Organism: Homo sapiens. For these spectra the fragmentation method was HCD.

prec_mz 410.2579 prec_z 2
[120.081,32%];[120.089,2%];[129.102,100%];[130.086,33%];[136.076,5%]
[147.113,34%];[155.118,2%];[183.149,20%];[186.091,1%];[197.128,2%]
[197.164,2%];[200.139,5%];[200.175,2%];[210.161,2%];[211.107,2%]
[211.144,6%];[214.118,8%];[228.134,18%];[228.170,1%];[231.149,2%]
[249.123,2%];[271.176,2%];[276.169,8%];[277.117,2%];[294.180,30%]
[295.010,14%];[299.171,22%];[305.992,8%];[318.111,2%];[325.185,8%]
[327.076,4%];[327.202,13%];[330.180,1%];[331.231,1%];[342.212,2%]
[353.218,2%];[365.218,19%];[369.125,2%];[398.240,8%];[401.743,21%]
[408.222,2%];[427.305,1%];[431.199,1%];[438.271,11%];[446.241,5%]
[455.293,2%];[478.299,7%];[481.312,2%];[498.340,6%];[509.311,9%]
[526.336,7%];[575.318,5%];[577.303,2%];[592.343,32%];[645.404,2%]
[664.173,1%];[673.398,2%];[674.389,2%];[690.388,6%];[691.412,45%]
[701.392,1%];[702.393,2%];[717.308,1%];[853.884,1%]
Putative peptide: KVNLAFK
Confidence: 99%
Other contenders: none found
Mods: none | Formula: C39H66N10O9 | Monoisotopic mass: 818.5014 Da | Precursor mass error: -0.2 ppm | Matched intensity: 84% | Protein: Vacuolar protein sorting-associated protein 26A (VPS26A, O75436) | Species: Homo sapiens
Identified fragments:
immonium F: 120.081
y1-H2O: 129.102
y1-NH3: 130.086
y1: 147.113
int NL-CO: 200.139
a2: 200.175
b2-H2O: 210.161
b2-NH3: 211.144
int VN: 214.118
int NL: 228.134
b2: 228.170
y2-H2O: 276.169
y2: 294.180
int NLA: 299.171
b3-NH3: 325.185
int VNL: 327.202
b3: 342.212
y3: 365.218
int VNLA: 398.240
parent-NH3 2+: 401.743
b4-NH3: 438.271
int NLAF: 446.241
b4: 455.293
y4: 478.299
a5: 498.340
b5-NH3: 509.311
b5: 526.336
y5-NH3: 575.318
y5: 592.343
a6: 645.404
b6: 673.398
y6-NH3: 674.389
y6: 691.412